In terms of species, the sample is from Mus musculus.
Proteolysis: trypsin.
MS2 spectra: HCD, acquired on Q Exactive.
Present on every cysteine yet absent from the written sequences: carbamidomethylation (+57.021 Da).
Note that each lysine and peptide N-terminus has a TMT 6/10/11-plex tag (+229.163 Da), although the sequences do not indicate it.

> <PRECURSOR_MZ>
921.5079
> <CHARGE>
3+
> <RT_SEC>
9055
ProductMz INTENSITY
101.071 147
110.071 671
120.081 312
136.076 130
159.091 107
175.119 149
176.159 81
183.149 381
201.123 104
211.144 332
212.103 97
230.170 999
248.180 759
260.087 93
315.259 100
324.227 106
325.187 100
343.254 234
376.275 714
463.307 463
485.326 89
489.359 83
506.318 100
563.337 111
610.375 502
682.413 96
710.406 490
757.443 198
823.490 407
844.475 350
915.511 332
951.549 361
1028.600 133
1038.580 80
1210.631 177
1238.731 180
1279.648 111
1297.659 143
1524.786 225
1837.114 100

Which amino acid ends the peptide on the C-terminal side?
Lysine, symbol K.

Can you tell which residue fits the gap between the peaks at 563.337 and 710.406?
gap=147.069; residue=phenylalanine (F); residue mass=147.068

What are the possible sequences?
LYGFLQSGDSLNPLLASFFSK
Estimated probability: 99%
Other contenders: -

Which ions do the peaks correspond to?
230.170 intact tag
376.275 y1
610.375 y3
710.406 b4
463.307 y2
823.490 b5
183.149 int. PL-CO
951.549 b6
844.475 y5
211.144 int. PL
915.511 y6
120.081 immonium F
343.254 b1
1524.786 b12
757.443 y4
1238.731 y9
1210.631 b9
101.071 immonium Q
1297.659 b10
1028.600 y7
136.076 immonium Y
1279.648 b10-H2O
563.337 b3
324.227 int. PLL
201.123 int. SL
325.187 int. LNP
315.259 a1
506.318 b2
212.103 int. NP
682.413 a4
260.087 int. SGD
1038.580 b7

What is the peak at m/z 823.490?
Peak m/z 823.490 -> b5: the first 5 residues (LYGFL), charge 1+.

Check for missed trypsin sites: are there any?
No, none.

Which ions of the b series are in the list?
b1, b2, b3, b4, b5, b6, b7, b9, b10 and b12.